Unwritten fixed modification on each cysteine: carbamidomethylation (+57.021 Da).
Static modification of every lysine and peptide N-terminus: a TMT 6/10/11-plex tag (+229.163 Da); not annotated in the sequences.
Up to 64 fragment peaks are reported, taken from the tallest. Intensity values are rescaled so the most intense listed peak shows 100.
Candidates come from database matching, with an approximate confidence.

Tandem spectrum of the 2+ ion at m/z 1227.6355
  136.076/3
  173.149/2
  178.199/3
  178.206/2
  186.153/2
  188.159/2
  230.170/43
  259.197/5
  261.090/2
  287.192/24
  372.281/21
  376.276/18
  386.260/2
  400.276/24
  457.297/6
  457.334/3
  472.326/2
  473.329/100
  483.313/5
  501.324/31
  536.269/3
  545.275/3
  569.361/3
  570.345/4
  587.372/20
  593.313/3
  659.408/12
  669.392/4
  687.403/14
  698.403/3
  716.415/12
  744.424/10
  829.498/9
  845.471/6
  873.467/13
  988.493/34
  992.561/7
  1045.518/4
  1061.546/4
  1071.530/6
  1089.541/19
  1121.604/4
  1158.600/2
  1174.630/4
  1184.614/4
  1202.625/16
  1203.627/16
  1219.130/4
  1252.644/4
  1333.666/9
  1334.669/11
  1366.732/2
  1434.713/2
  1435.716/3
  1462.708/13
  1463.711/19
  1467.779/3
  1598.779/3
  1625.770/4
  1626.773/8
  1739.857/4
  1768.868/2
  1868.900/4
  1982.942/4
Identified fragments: 376.276 -> y1+ +K, 473.329 -> y2+ +P, 587.372 -> y3+ +N, 716.415 -> y4+ +E, 829.498 -> y5+ +L, 992.561 -> y6+ +Y, 1121.604 -> y7+ +E, 1252.644 -> y8+ +M, 287.192 -> b1+ +G, 400.276 -> b2+ +I, 501.324 -> b3+ +T, 687.403 -> b4+ +W, 744.424 -> b5+ +G, 873.467 -> b6+ +E, 988.493 -> b7+ +D, 1089.541 -> b8+ +T, 1202.625 -> b9+ +L, 1333.666 -> b10+ +M, 1462.708 -> b11+ +E, 1625.770 -> b12+ +Y, 569.361 -> y3-H2O+, 570.345 -> y3-NH3+, 698.403 -> y4-H2O+, 483.313 -> b3-H2O+, 669.392 -> b4-H2O+, 1071.530 -> b8-H2O+, 1184.614 -> b9-H2O+, 259.197 -> a1+, 372.281 -> a2+, 659.408 -> a4+, 845.471 -> a6+, 1061.546 -> a8+, 1174.630 -> a9+, 1434.713 -> a11+, 1219.130 -> prec-NH3++, 261.090 -> internal ME, 136.076 -> imm Y, 230.170 -> cleaved tag, 1203.627 -> b9+ isotope, 1334.669 -> b10+ isotope, 1435.716 -> a11+ isotope, 1463.711 -> b11+ isotope, 1626.773 -> b12+ isotope
Best match: GITWGEDTLMEYLENPK (99%)
Molecular formula: C105[13C]8H174N22[15N]2O34S
Calculated mass: 2453.2554 Da
Precursor error: +0.4 ppm
Intensity explained: 90%
Bonds covered: 16 of 16
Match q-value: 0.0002
Taxon: Mus musculus

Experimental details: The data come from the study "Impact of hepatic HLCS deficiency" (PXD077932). Source organism: Mus musculus. Experimental condition: run type: fraction series; material: liver; genotype: Hlcs floxed; time: 24 h fasted; tmt mix: eGFP-injected control and iCre-injected Hlcs liver knockout; fraction: 4. The protease used was trypsin. Spectra from Orbitrap Fusion Lumos, fragmentation method HCD.